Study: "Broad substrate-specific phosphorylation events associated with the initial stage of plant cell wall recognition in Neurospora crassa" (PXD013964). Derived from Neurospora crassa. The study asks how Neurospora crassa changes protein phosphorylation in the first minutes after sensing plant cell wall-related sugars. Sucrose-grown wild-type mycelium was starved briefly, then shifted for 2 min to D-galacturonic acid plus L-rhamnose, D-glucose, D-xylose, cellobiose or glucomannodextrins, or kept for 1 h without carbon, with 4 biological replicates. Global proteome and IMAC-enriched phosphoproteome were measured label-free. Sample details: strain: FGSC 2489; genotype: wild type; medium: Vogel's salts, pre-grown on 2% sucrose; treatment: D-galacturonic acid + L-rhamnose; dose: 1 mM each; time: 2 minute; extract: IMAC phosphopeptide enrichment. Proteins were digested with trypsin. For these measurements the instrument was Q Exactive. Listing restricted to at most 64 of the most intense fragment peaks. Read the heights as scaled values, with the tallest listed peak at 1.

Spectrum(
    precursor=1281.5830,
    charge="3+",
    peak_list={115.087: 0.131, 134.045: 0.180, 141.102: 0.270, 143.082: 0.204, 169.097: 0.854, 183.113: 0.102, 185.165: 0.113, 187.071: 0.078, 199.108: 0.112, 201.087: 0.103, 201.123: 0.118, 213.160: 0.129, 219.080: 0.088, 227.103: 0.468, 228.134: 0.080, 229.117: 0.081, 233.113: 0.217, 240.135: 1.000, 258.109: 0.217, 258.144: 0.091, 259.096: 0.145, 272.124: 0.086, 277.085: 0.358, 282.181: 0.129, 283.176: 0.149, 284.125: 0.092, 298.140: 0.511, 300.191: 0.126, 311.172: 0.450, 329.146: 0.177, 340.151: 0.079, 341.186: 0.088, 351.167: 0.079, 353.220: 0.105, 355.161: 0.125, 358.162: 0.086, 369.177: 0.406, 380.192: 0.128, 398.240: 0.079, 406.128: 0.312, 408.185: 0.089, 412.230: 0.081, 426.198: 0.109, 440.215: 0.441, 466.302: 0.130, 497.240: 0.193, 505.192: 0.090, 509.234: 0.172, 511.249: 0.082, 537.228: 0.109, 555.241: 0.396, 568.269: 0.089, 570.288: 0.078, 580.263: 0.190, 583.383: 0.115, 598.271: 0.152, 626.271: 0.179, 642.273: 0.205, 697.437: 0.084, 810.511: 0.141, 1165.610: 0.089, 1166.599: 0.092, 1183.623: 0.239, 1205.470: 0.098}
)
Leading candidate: LVSLGLNLDEEPEAAADAPAAAEGTPAAETGDSAM(ox)EEVD
Confidence in the match: weak, 60%
Observed mass: 3841.727 Da
Annotated peaks: 134.045 = y1, 233.113 = y2, 213.160 = b2, 300.191 = b3, 583.383 = b6, 810.511 = b8, 1183.623 = b11, 282.181 = b3-18, 1165.610 = b11-18, 1166.599 = b11-17, 185.165 = a2